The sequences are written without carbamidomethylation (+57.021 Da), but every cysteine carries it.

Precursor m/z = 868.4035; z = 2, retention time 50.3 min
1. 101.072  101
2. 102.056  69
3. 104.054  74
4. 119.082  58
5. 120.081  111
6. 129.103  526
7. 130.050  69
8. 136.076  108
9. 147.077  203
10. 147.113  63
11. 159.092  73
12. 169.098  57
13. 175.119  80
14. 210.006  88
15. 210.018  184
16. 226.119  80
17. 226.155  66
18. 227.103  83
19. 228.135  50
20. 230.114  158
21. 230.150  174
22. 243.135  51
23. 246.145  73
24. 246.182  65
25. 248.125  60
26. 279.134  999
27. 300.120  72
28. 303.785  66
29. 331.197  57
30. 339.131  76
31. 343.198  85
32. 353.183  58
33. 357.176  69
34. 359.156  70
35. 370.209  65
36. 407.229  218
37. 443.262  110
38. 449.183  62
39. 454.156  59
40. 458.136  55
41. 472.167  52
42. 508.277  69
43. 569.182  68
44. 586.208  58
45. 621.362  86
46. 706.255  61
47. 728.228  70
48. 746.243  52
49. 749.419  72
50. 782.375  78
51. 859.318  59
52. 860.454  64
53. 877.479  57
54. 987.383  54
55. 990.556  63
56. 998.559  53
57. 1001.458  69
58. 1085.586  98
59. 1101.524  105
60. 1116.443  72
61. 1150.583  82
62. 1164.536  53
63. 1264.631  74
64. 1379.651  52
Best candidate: DGPSDNCIQQLTKPY (secure, 99%)
Modified residues: only the fixed ones
Mass error: +2.4 ppm
Share of listed intensity explained: 45%
Cleavages seen: 11 of 14
Measured neutral mass: 1734.792 Da
Peak annotations:
1. 101.072  101 (immonium Q)
2. 102.056  69 (?)
3. 104.054  74 (?)
4. 119.082  58 (?)
5. 120.081  111 (?)
6. 129.103  526 (?)
7. 130.050  69 (?)
8. 136.076  108 (immonium Y)
9. 147.077  203 (?)
10. 147.113  63 (?)
11. 159.092  73 (?)
12. 169.098  57 (?)
13. 175.119  80 (?)
14. 210.006  88 (?)
15. 210.018  184 (?)
16. 226.119  80 (?)
17. 226.155  66 (?)
18. 227.103  83 (?)
19. 228.135  50 (?)
20. 230.114  158 (?)
21. 230.150  174 (?)
22. 243.135  51 (?)
23. 246.145  73 (?)
24. 246.182  65 (?)
25. 248.125  60 (?)
26. 279.134  999 (y2)
27. 300.120  72 (internal PSD)
28. 303.785  66 (?)
29. 331.197  57 (?)
30. 339.131  76 (b4-H2O)
31. 343.198  85 (internal QLT)
32. 353.183  58 (?)
33. 357.176  69 (?)
34. 359.156  70 (?)
35. 370.209  65 (internal IQQ)
36. 407.229  218 (y3)
37. 443.262  110 (?)
38. 449.183  62 (?)
39. 454.156  59 (b5-H2O)
40. 458.136  55 (?)
41. 472.167  52 (b5)
42. 508.277  69 (y4)
43. 569.182  68 (b6-NH3)
44. 586.208  58 (b6)
45. 621.362  86 (y5)
46. 706.255  61 (?)
47. 728.228  70 (b7-H2O)
48. 746.243  52 (b7)
49. 749.419  72 (y6)
50. 782.375  78 (y13^2+)
51. 859.318  59 (b8)
52. 860.454  64 (y7-NH3)
53. 877.479  57 (y7)
54. 987.383  54 (b9)
55. 990.556  63 (y8)
56. 998.559  53 (?)
57. 1001.458  69 (?)
58. 1085.586  98 (?)
59. 1101.524  105 (?)
60. 1116.443  72 (?)
61. 1150.583  82 (y9)
62. 1164.536  53 (?)
63. 1264.631  74 (y10)
64. 1379.651  52 (y11)

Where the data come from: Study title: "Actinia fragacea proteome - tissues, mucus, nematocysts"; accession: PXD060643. The analysed material came from Actinia fragacea. Conditions of this sample: extract: SDT buffer protein extract, trypsin digest. Digest: trypsin. The instrument in this experiment was Q Exactive HF; ions were fragmented by HCD.